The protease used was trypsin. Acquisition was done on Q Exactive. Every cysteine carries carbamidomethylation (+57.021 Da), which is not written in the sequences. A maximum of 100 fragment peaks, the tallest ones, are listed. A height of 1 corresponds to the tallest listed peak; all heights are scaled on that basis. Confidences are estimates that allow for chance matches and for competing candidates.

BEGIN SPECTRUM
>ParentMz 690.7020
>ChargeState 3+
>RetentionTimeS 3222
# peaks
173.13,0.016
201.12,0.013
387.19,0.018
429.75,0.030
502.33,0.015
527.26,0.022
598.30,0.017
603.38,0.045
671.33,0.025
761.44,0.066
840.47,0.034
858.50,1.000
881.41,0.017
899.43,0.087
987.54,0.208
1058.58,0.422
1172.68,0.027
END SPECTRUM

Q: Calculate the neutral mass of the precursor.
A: A neutral mass of 2069.084 Da follows from (m/z − 1.00728) × 3.

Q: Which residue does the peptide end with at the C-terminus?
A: Arginine [R].

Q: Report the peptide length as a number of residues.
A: A total of 21 residues.

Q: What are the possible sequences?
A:
1. SLADVAGGPMIAEPASTILTR [99%]

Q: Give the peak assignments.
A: a2 at 173.13, b2 at 201.12, b4 at 387.19, y8^2 at 429.75, y4 at 502.33, y5 at 603.38, b8 at 671.33, y7 at 761.44, y8 at 858.50, b10-18 at 881.41, b10 at 899.43, y9 at 987.54, y10 at 1058.58

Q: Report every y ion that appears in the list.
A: y4, y5, y7, y8, y9 and y10.

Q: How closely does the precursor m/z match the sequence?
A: Error in ppm: +0.7 (calculated m/z 690.7015).

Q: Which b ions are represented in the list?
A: b2, b4, b8 and b10.